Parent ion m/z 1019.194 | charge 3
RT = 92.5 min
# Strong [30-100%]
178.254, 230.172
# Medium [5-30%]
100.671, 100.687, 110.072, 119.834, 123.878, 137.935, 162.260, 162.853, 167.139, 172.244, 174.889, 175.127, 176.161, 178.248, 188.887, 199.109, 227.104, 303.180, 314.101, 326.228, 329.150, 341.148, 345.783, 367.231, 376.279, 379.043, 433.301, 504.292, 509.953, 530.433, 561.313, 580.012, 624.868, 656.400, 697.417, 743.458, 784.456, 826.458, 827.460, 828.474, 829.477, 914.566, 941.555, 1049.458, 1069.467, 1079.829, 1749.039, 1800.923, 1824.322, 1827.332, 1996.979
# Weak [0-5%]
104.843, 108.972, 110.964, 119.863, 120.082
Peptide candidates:
* [+229.1629]-HHGPIGIPENIDFEDESLETYGK[+229.1629] [90%]
Mods: a TMT 6/10/11-plex tag on the N-terminus and a TMT 6/10/11-plex tag on K23; Matched intensity: 40%; Protein's organism: Desulfitobacterium hafniense; Residues the ladder does not order: P4-G6, P8-L18, T20-Y21
Peak annotations:
110.07 → imm(H)
120.08 → imm(F)
230.17 → whole tag
341.15 → PEN internal
367.23 → b1+
376.28 → y1+
433.30 → y2+
504.29 → b2+
561.31 → b3+
697.42 → y4+
826.46 → y5+
827.46 → y5+ 13C
828.47 → b6+
829.48 → b6+ 13C
941.56 → b7+

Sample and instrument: Sample from Desulfitobacterium hafniense DCB-2. The peptides come from proteins digested with trypsin. MS2 spectra: HCD, acquired on Orbitrap Fusion Lumos.